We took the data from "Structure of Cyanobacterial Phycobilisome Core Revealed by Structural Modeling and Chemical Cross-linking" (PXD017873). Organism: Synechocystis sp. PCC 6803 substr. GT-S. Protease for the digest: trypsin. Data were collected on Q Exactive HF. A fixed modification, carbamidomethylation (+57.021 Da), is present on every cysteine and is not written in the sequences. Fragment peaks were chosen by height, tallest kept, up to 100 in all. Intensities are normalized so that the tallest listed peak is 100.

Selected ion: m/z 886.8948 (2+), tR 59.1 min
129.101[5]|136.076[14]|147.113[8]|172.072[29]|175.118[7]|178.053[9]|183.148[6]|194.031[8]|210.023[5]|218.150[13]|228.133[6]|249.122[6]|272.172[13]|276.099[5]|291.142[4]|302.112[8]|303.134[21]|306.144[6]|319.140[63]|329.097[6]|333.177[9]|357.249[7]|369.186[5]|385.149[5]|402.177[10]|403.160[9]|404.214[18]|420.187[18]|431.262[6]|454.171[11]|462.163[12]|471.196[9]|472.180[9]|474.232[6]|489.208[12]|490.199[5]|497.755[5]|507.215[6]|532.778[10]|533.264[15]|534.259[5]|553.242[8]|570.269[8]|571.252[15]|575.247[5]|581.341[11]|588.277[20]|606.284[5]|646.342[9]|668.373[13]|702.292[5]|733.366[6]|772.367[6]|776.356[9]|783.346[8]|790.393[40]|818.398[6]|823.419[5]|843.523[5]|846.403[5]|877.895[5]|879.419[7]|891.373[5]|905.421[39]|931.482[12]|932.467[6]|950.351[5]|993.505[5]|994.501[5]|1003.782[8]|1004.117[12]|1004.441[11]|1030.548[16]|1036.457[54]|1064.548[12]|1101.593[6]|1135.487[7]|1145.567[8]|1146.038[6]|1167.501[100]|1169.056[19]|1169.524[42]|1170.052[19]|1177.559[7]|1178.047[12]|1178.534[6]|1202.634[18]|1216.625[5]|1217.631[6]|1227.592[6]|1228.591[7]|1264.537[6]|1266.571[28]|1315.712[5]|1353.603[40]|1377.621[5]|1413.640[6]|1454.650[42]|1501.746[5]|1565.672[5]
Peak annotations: [(1167.50, "y11"), (319.14, "b3"), (1036.46, "y10"), (1454.65, "y14"), (1353.60, "y13"), (790.39, "y8"), (905.42, "y9"), (172.07, "b2"), (1266.57, "y12"), (588.28, "b6-H2O"), (420.19, "b4"), (404.21, "y4"), (218.15, "y2"), (489.21, "b5-H2O"), (402.18, "b4-H2O"), (333.18, "y3"), (646.34, "y6"), (403.16, "b4-NH3"), (147.11, "y1"), (302.11, "b3-NH3"), (249.12, "int. FT"), (733.37, "y7"), (507.22, "b5"), (306.14, "int. GFT"), (606.28, "b6"), (575.25, "y11-H2O^2"), (129.10, "y1-H2O"), (877.90, "precursor-H2O^2"), (291.14, "a3")]
Candidate peptides: {"NGFTSVMMDGSLEADAK": "99%"}
Modified residues: none | Molecular formula: C73H117N19O28S2 | Mass error: -0.4 ppm | Organism: Synechocystis sp. | Precursor neutral mass: 1771.775 Da | Order not shown by the fragments: N1-G2, L12-E13